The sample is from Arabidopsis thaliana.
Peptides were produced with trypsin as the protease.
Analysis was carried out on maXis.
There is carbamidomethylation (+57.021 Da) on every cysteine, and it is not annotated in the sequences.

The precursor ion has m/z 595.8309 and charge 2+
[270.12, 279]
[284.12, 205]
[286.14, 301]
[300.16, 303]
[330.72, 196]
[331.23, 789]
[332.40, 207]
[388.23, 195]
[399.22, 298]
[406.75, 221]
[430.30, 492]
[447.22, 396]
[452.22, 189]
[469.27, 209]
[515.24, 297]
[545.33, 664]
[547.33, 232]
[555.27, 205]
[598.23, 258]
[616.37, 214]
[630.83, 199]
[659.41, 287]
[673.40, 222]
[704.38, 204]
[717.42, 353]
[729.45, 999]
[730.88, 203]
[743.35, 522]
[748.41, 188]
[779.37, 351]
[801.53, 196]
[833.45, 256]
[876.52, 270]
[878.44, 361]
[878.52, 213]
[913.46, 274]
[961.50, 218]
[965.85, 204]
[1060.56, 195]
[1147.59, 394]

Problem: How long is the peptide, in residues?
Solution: Number of residues: 10.

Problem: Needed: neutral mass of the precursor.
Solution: Mass (neutral) 1189.647 Da, computed as (m/z − 1.00728) × 2.

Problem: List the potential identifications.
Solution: QWFAIDVALK, 99%

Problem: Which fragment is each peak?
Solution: internal-DVA (286.14); internal-AID (300.16); y3 (331.23); internal-AIDV (399.22); y4 (430.30); b4-18 (515.24); y5 (545.33); y7 (729.45); b6-18 (743.35); y8 (876.52); b8-18 (913.46)

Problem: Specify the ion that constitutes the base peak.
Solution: The ion at m/z 729.45 is y7, corresponding to the last 7 residues (AIDVALK), charge 1+.

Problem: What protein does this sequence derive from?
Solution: Importin N-terminal domain-containing protein (AXX17_At3g08530, A0A178VBV4), residues 81 to 90 (shared; other genes: 5).

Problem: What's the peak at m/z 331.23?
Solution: The peak at m/z 331.23 is y3: the last 3 residues (ALK), charge 1+.

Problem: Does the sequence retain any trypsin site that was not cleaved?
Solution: Zero missed sites.